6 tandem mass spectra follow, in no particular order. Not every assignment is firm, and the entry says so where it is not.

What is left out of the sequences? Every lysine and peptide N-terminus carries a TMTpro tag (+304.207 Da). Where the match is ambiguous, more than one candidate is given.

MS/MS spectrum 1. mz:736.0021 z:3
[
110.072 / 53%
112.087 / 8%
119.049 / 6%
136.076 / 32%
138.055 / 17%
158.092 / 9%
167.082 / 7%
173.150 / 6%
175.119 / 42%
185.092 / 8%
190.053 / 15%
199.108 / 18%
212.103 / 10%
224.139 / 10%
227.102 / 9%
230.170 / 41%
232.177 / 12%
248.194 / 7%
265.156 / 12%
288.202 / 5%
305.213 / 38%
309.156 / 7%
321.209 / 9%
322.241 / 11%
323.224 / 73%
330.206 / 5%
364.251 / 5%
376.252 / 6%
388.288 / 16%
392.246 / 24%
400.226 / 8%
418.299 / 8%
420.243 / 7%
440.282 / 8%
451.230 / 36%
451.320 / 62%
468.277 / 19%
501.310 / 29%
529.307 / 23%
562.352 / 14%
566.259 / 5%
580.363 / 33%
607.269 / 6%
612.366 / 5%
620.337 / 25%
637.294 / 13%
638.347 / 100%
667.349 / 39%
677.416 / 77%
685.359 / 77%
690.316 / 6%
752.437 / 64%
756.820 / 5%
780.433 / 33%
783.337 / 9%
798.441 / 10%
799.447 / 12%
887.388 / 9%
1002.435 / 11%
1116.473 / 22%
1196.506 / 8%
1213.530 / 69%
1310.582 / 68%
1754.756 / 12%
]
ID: SHS[Phospho]SLPPNN[Deamidated]SYADFER - toss-up; alternatively SHS[Phospho]SLPPN[Deamidated]NSYADFER - long shot
Fragment assignments under the best match:
b4-H3PO4: 685.359
y10: 1213.530
y11: 1310.582
immonium H: 110.072
y1: 175.119
tag ion: 305.213
y3: 451.230
immonium Y: 136.076
a2: 501.310
b1: 392.246
b2: 529.307
y9: 1116.473
y5: 637.294
b2(2+): 265.156
y8: 1002.435
b5-H3PO4: 798.441
y7: 887.388
y1-NH3: 158.092
b4: 783.337
y10-NH3: 1196.506
immonium R-NH3: 112.087
int. PPN: 309.156
y10(2+): 607.269
y4: 566.259
a1: 364.251

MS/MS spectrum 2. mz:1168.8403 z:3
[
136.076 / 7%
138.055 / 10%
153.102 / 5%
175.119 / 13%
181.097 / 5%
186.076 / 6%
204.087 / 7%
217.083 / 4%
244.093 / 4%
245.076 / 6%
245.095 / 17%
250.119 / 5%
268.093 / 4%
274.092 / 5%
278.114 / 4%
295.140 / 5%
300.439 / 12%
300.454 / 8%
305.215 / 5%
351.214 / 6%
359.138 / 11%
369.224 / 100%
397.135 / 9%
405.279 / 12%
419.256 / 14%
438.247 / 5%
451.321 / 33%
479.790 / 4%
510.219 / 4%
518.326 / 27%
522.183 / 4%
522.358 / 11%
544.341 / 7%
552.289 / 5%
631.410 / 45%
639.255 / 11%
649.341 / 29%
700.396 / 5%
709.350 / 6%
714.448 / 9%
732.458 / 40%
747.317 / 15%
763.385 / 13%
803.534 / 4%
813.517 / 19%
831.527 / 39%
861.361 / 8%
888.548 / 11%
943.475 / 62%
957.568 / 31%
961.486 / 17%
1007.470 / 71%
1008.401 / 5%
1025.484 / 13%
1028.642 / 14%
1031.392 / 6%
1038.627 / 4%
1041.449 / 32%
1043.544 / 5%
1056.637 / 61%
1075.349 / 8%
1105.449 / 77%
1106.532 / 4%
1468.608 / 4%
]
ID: NVLTVGS[Phospho]VSSEELDENY[Phospho]VPM[Oxidation]NPNS[Phospho]PPR - toss-up; alternatively NVLTVGS[Phospho]VSS[Phospho]EELDENYVPM[Oxidation]NPNS[Phospho]PPR - long shot; alternatively NVLTVGS[Phospho]VS[Phospho]SEELDENYVPM[Oxidation]NPNS[Phospho]PPR - long shot
The peaks do not settle the modification site.
Fragment assignments under the best match:
y3: 369.224
y9: 1105.449
y9-H3PO4: 1007.470
b8-H3PO4: 1056.637
b3: 631.410
b4: 732.458
b5: 831.527
y9-CH4SO: 1041.449
b7-H3PO4: 957.568
y6-H3PO4: 649.341
b2: 518.326
b5-H2O: 813.517
int. PM[Oxidation]: 245.095
y6: 747.317
b1: 419.256
y7-H3PO4: 763.385
y1: 175.119
b6: 888.548
int. PM[Oxidation]N: 359.138
b4-H2O: 714.448
y7: 861.361
immonium Y: 136.076
y3-H2O: 351.214
int. DE: 245.076
y4-H3PO4: 438.247
y5-H3PO4: 552.289
tag ion: 305.215
y8: 1008.401
a5: 803.534
int. SE: 217.083
y10-H3PO4: 1106.532
int. EN: 244.093

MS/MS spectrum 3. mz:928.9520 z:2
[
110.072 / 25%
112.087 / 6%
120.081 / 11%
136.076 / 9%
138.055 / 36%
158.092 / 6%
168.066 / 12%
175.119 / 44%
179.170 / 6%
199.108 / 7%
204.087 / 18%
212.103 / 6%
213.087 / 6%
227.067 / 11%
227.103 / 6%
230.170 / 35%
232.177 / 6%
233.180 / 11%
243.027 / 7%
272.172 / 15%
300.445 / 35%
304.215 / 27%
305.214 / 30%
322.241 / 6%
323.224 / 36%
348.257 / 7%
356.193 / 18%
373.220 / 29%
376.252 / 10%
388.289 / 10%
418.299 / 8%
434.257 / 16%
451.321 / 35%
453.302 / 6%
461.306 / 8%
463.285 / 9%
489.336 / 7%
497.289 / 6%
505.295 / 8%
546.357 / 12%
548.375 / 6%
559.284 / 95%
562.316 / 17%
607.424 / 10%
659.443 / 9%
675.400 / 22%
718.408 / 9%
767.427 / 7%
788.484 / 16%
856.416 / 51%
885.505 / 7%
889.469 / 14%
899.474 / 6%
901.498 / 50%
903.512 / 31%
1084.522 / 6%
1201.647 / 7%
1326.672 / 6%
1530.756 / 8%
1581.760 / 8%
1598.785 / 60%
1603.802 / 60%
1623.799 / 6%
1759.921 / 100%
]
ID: EQLLDLS[Phospho]N[Deamidated]GEPTR - very likely
Fragment assignments:
y5: 559.284
y8-H3PO4: 856.416
y1: 175.119
b5: 903.512
tag ion: 305.214
y3: 373.220
b3: 675.400
y3-NH3: 356.193
b2: 562.316
b4: 788.484
b1: 434.257
b5-H2O: 885.505
y10-H3PO4: 1084.522
immonium R-NH3: 112.087
y1-NH3: 158.092

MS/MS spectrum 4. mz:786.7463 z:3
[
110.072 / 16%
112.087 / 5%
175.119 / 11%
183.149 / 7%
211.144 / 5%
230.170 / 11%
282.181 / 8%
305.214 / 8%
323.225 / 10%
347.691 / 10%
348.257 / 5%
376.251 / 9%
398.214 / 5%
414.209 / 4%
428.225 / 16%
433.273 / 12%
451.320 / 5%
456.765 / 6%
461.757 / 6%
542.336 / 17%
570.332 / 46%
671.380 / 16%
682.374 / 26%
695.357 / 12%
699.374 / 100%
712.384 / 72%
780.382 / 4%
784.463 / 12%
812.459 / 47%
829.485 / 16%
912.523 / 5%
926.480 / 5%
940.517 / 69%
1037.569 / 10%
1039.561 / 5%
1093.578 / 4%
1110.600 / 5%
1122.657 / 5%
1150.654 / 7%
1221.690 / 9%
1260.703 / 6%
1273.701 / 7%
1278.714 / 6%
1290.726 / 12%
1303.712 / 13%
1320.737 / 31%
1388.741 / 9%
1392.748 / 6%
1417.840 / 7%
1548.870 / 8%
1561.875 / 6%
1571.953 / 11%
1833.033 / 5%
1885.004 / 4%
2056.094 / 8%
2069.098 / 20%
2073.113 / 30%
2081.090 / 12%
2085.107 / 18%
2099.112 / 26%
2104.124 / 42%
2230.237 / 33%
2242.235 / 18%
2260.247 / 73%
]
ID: AGHELQPLAIVDQRPS[Phospho]SR - toss-up; alternatively AGHELQPLAIVDQRPSS[Phospho]R - toss-up
The peaks do not settle the modification site.
Fragment assignments under the best match:
b4: 699.374
y6-H3PO4: 712.384
b6: 940.517
b5: 812.459
b3: 570.332
y12-H3PO4: 1320.737
a3: 542.336
immonium H: 110.072
y4-H3PO4: 428.225
a4: 671.380
b2: 433.273
a5: 784.463
y1: 175.119
b7: 1037.569
b9: 1221.690
b1: 376.251
b12: 1548.870
tag ion: 305.214
int. PLA: 282.181
b8: 1150.654
int. PL-CO: 183.149
b6-H2O(2+): 461.757
y14-H3PO4: 1561.875
y10-H3PO4: 1110.600
int. PL: 211.144
y8-H3PO4: 926.480
y9-H3PO4: 1039.561
a8: 1122.657
b14: 1833.033
immonium R-NH3: 112.087
a6: 912.523
a1: 348.257
y17-H3PO4: 1885.004
y7-H3PO4(2+): 414.209

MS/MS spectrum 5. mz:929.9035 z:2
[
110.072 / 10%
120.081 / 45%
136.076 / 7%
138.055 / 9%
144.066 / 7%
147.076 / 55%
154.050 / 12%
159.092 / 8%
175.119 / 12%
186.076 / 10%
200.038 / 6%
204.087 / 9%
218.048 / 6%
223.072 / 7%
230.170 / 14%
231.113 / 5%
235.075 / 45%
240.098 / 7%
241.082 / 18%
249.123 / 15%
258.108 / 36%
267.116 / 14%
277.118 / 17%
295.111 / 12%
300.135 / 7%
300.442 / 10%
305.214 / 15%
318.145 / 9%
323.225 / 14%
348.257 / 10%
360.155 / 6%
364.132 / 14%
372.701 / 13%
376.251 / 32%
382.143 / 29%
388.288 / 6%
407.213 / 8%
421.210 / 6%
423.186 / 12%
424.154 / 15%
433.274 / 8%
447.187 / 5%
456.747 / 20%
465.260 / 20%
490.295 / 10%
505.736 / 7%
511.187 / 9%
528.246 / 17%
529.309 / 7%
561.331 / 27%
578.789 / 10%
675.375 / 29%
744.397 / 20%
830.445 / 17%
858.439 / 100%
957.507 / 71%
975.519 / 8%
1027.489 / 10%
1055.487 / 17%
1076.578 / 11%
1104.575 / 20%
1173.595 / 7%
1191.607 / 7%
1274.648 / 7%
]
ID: AGGANS[Phospho]NVFSM[Oxidation]FEQ - near certain
Fragment assignments:
b7-H3PO4: 858.439
b8-H3PO4: 957.507
y1: 147.076
immonium F: 120.081
int. SM[Oxidation]: 235.075
y2-H2O: 258.108
b1: 376.251
b5: 675.375
int. FSM[Oxidation]: 382.143
b4: 561.331
b6-H3PO4: 744.397
b9-H3PO4: 1104.575
b8: 1055.487
int. FE: 277.118
int. FE-CO: 249.123
tag ion: 305.214
int. M[Oxidation]FE: 424.154
int. M[Oxidation]F-CO: 267.116
int. FSM[Oxidation]-H2O: 364.132
int. M[Oxidation]F: 295.111
y3: 423.186
a1: 348.257
b3: 490.295
a8: 1027.489
int. SM[Oxidation]FE: 511.187
b2: 433.274
b10-H3PO4: 1191.607

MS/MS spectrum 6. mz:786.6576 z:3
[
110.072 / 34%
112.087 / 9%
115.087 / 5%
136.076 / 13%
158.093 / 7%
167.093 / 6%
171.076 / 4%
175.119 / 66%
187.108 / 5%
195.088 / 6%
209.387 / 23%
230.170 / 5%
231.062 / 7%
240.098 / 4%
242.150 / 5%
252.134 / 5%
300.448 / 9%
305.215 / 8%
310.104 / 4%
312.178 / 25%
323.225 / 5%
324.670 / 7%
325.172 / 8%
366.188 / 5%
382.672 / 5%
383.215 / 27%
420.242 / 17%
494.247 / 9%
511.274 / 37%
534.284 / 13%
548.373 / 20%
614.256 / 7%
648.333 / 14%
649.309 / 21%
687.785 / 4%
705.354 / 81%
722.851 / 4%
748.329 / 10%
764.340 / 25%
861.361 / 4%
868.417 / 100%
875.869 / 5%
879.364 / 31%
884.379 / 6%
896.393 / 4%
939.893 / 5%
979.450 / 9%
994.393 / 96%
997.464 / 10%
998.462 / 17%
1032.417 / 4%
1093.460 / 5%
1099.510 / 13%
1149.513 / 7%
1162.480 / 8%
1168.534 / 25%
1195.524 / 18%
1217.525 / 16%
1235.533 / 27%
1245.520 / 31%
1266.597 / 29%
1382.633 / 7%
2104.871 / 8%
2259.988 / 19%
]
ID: DNDDDDVS[Phospho]TEYGHQAHR - toss-up; alternatively DNDDDDVST[Phospho]EYGHQAHR - long shot
The peaks do not settle the modification site.
Fragment assignments under the best match:
y7: 868.417
b6: 994.393
y6: 705.354
y1: 175.119
y4: 511.274
immonium H: 110.072
b5: 879.364
y11-H3PO4: 1266.597
y3: 383.215
y2: 312.178
b4: 764.340
b3: 649.309
b1: 420.242
y5: 648.333
b2: 534.284
immonium Y: 136.076
y8: 997.464
y4-NH3: 494.247
immonium R-NH3: 112.087
y8-H2O: 979.450
tag ion: 305.215
b8-H3PO4: 1162.480
int. DD: 231.062
y5(2+): 324.670
y1-NH3: 158.093
int. GH-CO: 167.093
int. GH: 195.088
b7: 1093.460
y3-NH3: 366.188
b5-H2O: 861.361

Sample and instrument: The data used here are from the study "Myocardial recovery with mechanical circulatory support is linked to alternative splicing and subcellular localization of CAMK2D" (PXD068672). Derived from Homo sapiens. The sample was digested using trypsin. The instrument used was Q Exactive HF-X. Note that fragments of known charge are reported as if singly charged.